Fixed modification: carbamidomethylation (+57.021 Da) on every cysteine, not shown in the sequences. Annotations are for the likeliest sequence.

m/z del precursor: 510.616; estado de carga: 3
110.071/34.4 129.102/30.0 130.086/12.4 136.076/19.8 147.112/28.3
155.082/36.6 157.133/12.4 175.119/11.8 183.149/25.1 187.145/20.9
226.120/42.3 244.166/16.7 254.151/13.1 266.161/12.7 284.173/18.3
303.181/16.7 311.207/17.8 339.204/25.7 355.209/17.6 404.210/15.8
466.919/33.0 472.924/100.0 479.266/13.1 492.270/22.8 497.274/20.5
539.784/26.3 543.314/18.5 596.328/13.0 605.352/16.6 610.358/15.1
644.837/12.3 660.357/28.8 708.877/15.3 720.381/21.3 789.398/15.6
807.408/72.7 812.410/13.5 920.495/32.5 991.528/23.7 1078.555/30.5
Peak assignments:
147.112: y1
284.173: y2
355.209: y3
492.270: y4
605.352: y5
303.181: y5(2+)
720.381: y6
807.408: y7
404.210: y7(2+)
920.495: y8
991.528: y9
1078.555: y10
539.784: y10(2+)
596.328: y11(2+)
660.357: y13(2+)
708.877: y14(2+)
472.924: y14(3+)
339.204: b4
610.358: b7
129.102: y1-18
130.086: y1-17
266.161: y2-18
789.398: y7-18
183.149: a2
311.207: a4
155.082: int. PG
226.120: int. PGA
497.274: int. PGALSA
110.071: immonium H
First choice: LPGALSALSDLHAHK - confident
Mods: none
Formula: C68H112N20O20
Theoretical neutral mass: 1528.8362 Da
Share of listed intensity explained: 81%
Cleavages seen: 13 of 14
Precursor neutral mass: 1528.826 Da
Peptide ends: one end was not made by the enzyme

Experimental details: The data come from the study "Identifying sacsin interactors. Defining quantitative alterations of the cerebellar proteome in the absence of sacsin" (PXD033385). The study's record names Homo sapiens and Mus musculus. Mouse cerebellum lysed in 8 M urea, in-solution trypsin digestion, label-free nLC-ESI-MS/MS on Orbitrap Exploris 480; sacsin immunoprecipitation eluates from differentiated SH-SY5Y cells analysed on Q Exactive HF. Experimental condition: strain: C57BL/6; material: cerebellum; genotype: wild type; extract: whole tissue lysate (8 M urea); method: Orbitrap Exploris 480. The protease here was trypsin. Fragmentation was done with HCD.